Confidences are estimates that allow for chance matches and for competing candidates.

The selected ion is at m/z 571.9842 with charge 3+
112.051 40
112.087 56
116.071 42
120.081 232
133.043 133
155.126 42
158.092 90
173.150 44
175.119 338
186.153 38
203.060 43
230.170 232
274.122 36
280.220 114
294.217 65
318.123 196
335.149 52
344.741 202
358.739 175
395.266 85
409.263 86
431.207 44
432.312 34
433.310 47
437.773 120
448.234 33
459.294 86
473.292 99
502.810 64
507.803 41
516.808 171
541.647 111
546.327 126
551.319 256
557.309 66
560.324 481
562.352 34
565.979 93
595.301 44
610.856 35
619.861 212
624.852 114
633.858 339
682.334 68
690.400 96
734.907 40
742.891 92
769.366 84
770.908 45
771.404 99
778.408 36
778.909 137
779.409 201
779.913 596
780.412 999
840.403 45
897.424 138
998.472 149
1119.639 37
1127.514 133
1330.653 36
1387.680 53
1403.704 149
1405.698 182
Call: (+229.16)-K(+229.16)ETGASSFLC(+57.02)R
Chance of being right: 99%
Alternative assignments: none found
Mods: a TMT 6/10/11-plex tag on the N-terminus, a TMT 6/10/11-plex tag on K1 and carbamidomethylation on C10
Elemental formula: C68[13C]8H126N18[15N]2O22S
Protein match: Tripeptidyl-peptidase 2 (Tpp2, Q64560)
Residues: 19-29
Species: Rattus norvegicus
Residues the ladder does not order: none
Peak labels:
112.051 40 unassigned
112.087 56 immonium R-NH3
116.071 42 unassigned
120.081 232 immonium F
133.043 133 immonium C(cam)
155.126 42 unassigned
158.092 90 y1-NH3+
173.150 44 unassigned
175.119 338 y1+
186.153 38 unassigned
203.060 43 unassigned
230.170 232 intact tag
274.122 36 int. LC(+57.02)
280.220 114 unassigned
294.217 65 b1++
318.123 196 y2-NH3+
335.149 52 y2+
344.741 202 unassigned
358.739 175 b2++
395.266 85 unassigned
409.263 86 b3++
431.207 44 y3-NH3+
432.312 34 unassigned
433.310 47 unassigned
437.773 120 b4++
448.234 33 y3+
459.294 86 unassigned
473.292 99 b5++
502.810 64 unassigned
507.803 41 b6-H2O++
516.808 171 b6++
541.647 111 unassigned
546.327 126 unassigned
551.319 256 b7-H2O++
557.309 66 unassigned
560.324 481 b7++
562.352 34 unassigned
565.979 93 parent-H2O+++
595.301 44 y4+
610.856 35 unassigned
619.861 212 unassigned
624.852 114 b8-H2O++
633.858 339 b8++
682.334 68 y5+
690.400 96 b9++
734.907 40 unassigned
742.891 92 unassigned
769.366 84 y6+
770.908 45 unassigned
771.404 99 unassigned
778.408 36 unassigned
778.909 137 unassigned
779.409 201 unassigned
779.913 596 unassigned
780.412 999 unassigned
840.403 45 y7+
897.424 138 y8+
998.472 149 y9+
1119.639 37 b7+
1127.514 133 y10+
1330.653 36 unassigned
1387.680 53 unassigned
1403.704 149 unassigned
1405.698 182 unassigned

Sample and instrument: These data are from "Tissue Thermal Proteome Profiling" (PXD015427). The sample comes from Rattus norvegicus. enzyme=trypsin. Mass spectrometer: Q Exactive. Fragmentation method: HCD.